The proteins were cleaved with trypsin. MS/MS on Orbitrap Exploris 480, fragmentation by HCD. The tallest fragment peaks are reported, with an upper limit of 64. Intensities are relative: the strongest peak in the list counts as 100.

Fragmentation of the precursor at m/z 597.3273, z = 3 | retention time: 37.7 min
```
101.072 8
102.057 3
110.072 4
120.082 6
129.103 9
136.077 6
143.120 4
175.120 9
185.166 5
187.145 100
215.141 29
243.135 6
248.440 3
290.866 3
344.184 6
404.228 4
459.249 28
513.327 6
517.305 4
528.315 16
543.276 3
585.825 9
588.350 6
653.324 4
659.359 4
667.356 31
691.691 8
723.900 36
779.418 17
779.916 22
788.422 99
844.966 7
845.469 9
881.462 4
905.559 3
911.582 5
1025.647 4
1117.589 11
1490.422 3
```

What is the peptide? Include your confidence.
TLELYDIVRLDHFR, 99%

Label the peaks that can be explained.
Imm-E	102.057
Imm-H	110.072
Imm-F	120.082
Imm-Y	136.077
y1	175.120
a2	187.145
b2	215.141
internal-LE	243.135
b3	344.184
y3	459.249
y8(2+)	528.315
y9(2+)	585.825
y10(2+)	667.356
y11(2+)	723.900
y12-H2O(2+)	779.418
y12-NH3(2+)	779.916
y12(2+)	788.422
y13(2+)	844.966
y13(2+) 13C	845.469

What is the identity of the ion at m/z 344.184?
The peak at m/z 344.184 is assigned to b3, which represents the first 3 residues (TLE), charge 1+.